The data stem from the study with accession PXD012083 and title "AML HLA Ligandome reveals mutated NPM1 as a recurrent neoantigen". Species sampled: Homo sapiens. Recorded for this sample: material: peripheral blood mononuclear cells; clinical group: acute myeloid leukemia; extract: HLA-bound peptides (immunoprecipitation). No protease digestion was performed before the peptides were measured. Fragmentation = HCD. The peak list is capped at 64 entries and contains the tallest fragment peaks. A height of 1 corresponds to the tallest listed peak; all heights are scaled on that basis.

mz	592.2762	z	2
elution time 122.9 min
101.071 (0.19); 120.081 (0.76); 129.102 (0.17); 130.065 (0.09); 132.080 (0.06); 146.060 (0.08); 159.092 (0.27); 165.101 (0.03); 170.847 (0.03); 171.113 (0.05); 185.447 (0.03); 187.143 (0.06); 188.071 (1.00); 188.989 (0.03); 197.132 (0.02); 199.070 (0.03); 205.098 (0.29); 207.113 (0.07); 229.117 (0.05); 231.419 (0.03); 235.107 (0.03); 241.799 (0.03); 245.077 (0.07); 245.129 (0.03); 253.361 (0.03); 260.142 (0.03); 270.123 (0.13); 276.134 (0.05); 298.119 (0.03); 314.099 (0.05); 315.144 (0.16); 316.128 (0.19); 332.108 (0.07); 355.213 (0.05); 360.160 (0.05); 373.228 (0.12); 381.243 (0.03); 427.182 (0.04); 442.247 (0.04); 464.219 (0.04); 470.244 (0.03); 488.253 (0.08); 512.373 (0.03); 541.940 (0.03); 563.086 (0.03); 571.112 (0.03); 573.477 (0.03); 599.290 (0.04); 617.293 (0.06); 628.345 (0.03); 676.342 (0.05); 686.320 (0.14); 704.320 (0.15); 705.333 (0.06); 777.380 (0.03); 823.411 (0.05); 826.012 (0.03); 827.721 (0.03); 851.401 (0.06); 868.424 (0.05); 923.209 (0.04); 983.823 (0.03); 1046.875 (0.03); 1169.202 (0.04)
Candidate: KMLDESFQW, near certain
Mods: none
Calculated mass: 1182.5379 Da
Error: -0.1 ppm
Intensity explained: 49%
Backbone bonds with an ion: 7 of 8
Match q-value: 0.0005
Protein: Motile sperm domain-containing protein 2 (MOSPD2, Q8NHP6)
Position in protein: 63-71
Taxon: Homo sapiens
Order not shown by the fragments: K1-M2
Fragment matches: y1 205.098, b2 260.142, b3 373.228, b4 488.253, b5 617.293, b6 704.320, b7 851.401, y2-H2O 315.144, y2-NH3 316.128, b3-H2O 355.213, b4-H2O 470.244, b5-H2O 599.290, b6-H2O 686.320, internal-DES-H2O 314.099, internal-DES 332.108, internal-MLD 360.160, immonium Q 101.071, immonium F 120.081, immonium W 159.092